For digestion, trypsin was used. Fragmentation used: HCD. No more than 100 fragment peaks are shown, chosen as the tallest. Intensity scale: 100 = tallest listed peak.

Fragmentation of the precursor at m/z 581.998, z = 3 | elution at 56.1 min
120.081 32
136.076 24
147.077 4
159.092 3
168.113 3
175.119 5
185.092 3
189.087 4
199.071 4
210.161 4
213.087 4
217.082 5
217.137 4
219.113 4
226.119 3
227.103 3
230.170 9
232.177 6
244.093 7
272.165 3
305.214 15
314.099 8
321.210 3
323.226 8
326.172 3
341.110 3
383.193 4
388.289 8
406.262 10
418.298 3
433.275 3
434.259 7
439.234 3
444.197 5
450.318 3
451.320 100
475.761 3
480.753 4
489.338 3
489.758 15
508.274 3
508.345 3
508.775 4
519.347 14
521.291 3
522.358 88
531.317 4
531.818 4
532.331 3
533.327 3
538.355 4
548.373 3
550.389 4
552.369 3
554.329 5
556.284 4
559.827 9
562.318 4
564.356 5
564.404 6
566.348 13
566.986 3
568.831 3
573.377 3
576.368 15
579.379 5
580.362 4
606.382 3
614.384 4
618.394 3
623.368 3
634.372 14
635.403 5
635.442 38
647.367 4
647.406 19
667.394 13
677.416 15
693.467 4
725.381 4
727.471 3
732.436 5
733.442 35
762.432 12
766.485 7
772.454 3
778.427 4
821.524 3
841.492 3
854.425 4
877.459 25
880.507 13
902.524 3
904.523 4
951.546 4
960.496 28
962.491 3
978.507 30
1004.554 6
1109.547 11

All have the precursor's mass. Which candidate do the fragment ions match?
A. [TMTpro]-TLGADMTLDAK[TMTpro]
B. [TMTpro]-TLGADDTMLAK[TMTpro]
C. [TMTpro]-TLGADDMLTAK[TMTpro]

[TMTpro]-TLGADDTMLAK[TMTpro], option B.

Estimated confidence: near certain, 99%
Annotated peaks: y1 (451.320) | y2 (522.358) | y3 (635.442) | b7 (978.507) | b7-H2O (960.496) | b6 (877.459) | b4 (647.406) | intact tag (305.214) | b3 (576.368) | b2 (519.347) | b5 (762.432) | b8 (1109.547) | b1 (406.262) | internal GAD (244.093) | y4 (766.485) | internal DT (217.082) | internal DT-H2O (199.071) | internal DT-CO (189.087) | a3 (548.373)